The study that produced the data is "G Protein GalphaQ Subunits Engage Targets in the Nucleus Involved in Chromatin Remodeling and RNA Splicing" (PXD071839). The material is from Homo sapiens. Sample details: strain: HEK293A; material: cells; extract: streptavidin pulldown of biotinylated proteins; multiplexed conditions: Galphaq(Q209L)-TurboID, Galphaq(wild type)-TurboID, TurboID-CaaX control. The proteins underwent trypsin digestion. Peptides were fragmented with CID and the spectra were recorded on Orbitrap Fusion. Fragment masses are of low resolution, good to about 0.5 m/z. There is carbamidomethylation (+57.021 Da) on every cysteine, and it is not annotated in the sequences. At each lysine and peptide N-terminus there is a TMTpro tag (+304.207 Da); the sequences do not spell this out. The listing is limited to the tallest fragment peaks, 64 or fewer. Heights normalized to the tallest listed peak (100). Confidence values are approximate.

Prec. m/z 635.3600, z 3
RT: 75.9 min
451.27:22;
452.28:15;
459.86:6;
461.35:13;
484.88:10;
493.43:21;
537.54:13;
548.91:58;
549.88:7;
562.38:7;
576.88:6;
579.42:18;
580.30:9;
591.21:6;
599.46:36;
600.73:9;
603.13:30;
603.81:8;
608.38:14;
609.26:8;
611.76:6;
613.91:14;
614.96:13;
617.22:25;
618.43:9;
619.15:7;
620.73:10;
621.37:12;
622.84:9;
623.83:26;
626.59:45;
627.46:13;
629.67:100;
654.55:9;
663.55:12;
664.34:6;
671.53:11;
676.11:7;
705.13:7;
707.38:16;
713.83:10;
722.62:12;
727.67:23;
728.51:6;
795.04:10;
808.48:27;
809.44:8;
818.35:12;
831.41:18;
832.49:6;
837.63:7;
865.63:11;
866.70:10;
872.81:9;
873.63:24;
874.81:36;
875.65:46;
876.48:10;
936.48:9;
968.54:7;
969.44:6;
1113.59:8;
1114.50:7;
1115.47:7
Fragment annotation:
451.27	y1 +K
579.42	y2 +Q
707.38	y3 +Q
808.48	y4 +T
936.48	y5 +Q
537.54	y6^2 +H
617.22	y7^2 +C
722.62	y9^2 +PI
461.35	b2 +GV
671.53	b4 +PI
831.41	b5 +C
968.54	b6 +H
484.88	b6^2
548.91	b7^2 +Q
599.46	b8^2 +T
663.55	b9^2 +Q
727.67	b10^2 +Q
562.38	y2-NH3
459.86	y5-H2O^2
629.67	parent-H2O^3
580.30	y2 M+1
809.44	y4 M+1
832.49	b5 M+1
Sequence: GVPICHQTQQK
Confidence: 0.99
Modifications: only the fixed ones
Elemental formula: C70[13C]14H140N20[15N]4O23S
Precursor mass error: -0.7 ppm
Cleavages seen: 8 of 10
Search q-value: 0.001
Precursor neutral mass: 1903.058 Da
Order not fixed by the main ion series: G1-V2, P3-I4